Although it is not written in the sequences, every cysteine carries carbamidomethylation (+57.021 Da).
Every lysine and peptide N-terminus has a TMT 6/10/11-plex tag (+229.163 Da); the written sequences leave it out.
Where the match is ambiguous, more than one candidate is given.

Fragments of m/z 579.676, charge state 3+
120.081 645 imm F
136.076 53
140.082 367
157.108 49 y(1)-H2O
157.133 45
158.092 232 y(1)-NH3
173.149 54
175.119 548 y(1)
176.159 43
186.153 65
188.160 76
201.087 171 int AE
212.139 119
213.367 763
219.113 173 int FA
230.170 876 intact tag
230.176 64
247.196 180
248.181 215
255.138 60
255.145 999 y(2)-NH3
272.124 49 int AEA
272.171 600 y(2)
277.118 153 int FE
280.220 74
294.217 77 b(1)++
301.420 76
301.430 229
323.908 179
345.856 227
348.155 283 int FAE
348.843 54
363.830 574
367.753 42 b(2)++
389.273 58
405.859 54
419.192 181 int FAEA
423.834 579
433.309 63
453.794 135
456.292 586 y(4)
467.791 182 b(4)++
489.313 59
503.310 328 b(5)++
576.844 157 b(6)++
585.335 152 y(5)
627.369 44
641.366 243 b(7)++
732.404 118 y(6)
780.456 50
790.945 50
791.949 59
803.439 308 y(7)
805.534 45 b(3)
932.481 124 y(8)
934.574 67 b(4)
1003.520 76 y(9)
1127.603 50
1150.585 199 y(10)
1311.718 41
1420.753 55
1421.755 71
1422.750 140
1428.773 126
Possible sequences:
- KFAEAFEAIPR, 99%
Mods: only the fixed ones | Elemental formula: C76[13C]8H131N17[15N]2O20 | Explained intensity: 60% | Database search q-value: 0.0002 | Measured neutral mass: 1736.006 Da

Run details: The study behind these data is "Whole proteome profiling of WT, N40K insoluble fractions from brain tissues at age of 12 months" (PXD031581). Source organism: Mus musculus. Sample details: run type: fraction series; material: hippocampus; time: 12 months of age; extract: RIPA-insoluble fraction (8 M urea, 2% SDS); tmt mix: wild type and N40K transgenic; fraction: 28. Protein cleavage by trypsin. Instrument: Q Exactive HF (fragmentation by HCD).